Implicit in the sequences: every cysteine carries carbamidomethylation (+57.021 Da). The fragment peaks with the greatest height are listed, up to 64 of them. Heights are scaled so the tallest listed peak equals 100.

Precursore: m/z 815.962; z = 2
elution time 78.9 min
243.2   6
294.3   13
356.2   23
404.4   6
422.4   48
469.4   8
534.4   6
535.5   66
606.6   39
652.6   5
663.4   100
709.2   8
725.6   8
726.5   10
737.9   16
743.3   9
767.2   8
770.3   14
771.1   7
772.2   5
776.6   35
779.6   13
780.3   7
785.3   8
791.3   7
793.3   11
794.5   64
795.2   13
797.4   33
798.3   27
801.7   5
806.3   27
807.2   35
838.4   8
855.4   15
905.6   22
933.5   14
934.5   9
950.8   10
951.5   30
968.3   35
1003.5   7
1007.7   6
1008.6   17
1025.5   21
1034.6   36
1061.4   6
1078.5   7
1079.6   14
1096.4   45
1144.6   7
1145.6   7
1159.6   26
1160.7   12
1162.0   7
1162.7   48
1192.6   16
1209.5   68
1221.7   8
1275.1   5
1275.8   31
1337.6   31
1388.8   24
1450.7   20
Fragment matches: 294.3: y2, 422.4: y3, 535.5: y4, 606.6: y5, 663.4: y6, 776.6: y7, 905.6: y8, 1034.6: y9, 1162.7: y10, 1275.8: y11, 1388.8: y12, 243.2: b2, 356.2: b3, 469.4: b4, 726.5: b6, 855.4: b7, 968.3: b8, 1025.5: b9, 1096.4: b10, 1209.5: b11, 1337.6: b12, 1450.7: b13, 404.4: y3-18, 1144.6: y10-18, 1145.6: y10-17, 709.2: b6-17, 838.4: b7-17, 951.5: b8-17, 1007.7: b9-18, 1008.6: b9-17, 1078.5: b10-18, 1079.6: b10-17, 1192.6: b11-17, 807.2: p-18(2+)
Rank 1: NQLLQEELGALQLR[Label:13C(6)]
How sure: 0.99
PTMs: a heavy SILAC label on R14
Molecular formula: C64[13C]6H121N21O23
Share of listed intensity explained: 69%
Backbone bonds with an ion: 12 of 13
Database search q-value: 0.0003
From protein: Periplakin (Ppl, Q9R269)
Residues: 962-975
Measured neutral mass: 1629.909 Da

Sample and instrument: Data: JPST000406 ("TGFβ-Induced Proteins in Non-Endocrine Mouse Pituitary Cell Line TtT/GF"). Organism(s): Mus musculus. The sample: strain: TtT/GF; material: cultured cells; silac mix: vehicle (light) and SB431542 TGFβ receptor I inhibitor (heavy); fraction: fraction 4. Enzyme: trypsin. What were the spectra measured on? LTQ Orbitrap. The fragment scans are low resolution (about ±0.5 m/z).